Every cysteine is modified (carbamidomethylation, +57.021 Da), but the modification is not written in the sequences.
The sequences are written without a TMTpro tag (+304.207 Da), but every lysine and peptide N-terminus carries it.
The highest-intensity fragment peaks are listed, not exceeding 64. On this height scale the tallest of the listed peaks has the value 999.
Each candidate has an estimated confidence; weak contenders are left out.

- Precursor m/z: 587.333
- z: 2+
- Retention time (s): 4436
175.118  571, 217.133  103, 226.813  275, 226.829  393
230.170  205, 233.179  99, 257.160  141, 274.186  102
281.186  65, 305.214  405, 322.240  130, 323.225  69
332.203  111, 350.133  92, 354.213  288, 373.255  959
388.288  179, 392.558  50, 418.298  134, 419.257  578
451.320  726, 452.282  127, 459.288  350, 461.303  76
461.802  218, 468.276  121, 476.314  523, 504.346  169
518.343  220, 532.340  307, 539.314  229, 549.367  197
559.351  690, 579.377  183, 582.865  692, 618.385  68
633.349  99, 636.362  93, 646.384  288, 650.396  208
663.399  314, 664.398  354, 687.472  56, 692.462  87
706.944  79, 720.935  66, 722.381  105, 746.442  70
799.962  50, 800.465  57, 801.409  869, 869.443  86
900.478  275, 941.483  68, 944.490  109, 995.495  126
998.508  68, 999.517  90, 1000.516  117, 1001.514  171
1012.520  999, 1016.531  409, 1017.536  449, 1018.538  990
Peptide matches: {"FSFDVVR": 0.95}
Mods: only the fixed ones | Chemical formula: C49[13C]7H85N11[15N]2O14 | Matched intensity: 23% | Backbone bonds with an ion: 5 of 6
Peak labels: 373.26 -> y(3)+, 801.41 -> b(4)+, 175.12 -> y(1)+, 305.21 -> cleaved tag, 900.48 -> b(5)+, 539.31 -> b(2)+, 257.16 -> y(2)-NH3+, 452.28 -> b(1)+, 722.38 -> y(6)+, 274.19 -> y(2)+, 350.13 -> internal SFD

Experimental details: Protease: trypsin. The mass spectrometer was Orbitrap Fusion Lumos.